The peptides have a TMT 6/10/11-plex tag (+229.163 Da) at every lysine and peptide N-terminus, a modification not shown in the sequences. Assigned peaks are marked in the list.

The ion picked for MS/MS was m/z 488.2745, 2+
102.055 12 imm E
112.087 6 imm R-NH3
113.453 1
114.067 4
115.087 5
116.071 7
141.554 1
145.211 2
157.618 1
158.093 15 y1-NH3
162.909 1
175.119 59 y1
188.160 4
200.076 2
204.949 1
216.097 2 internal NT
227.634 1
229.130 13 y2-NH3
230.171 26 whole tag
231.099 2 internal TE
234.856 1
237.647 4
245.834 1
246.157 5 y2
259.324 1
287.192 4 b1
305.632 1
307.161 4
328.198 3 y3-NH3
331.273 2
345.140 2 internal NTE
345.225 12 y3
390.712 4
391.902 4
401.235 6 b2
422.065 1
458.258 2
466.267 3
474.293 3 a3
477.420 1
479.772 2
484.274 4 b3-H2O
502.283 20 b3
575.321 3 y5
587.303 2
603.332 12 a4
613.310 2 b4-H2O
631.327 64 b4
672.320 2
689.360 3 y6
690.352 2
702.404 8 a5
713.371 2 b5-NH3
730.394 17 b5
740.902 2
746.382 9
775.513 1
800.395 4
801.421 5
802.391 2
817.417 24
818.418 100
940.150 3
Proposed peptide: GNTEVAR - 0.99
Modifications: only the fixed ones
Molecular formula: C37[13C]4H71N12[15N]O14
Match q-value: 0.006
Protein: Charged multivesicular body protein 1B2 (Chmp1b2, Q9CQD4)
Position in protein: 43-49
Neutral mass: 974.534 Da
Residues the ladder does not order: none

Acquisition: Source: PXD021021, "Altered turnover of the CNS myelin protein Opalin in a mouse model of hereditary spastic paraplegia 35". Species: Mus musculus. Recorded for this sample: material: brain myelin; mixed conditions: wild type and FA2H knockout at 6, 13 and 17 months. Proteins were proteolysed with trypsin. The peptides were measured on LTQ Orbitrap Velos. Processing: isotope clusters collapsed and converted to charge 1; other peaks left as measured.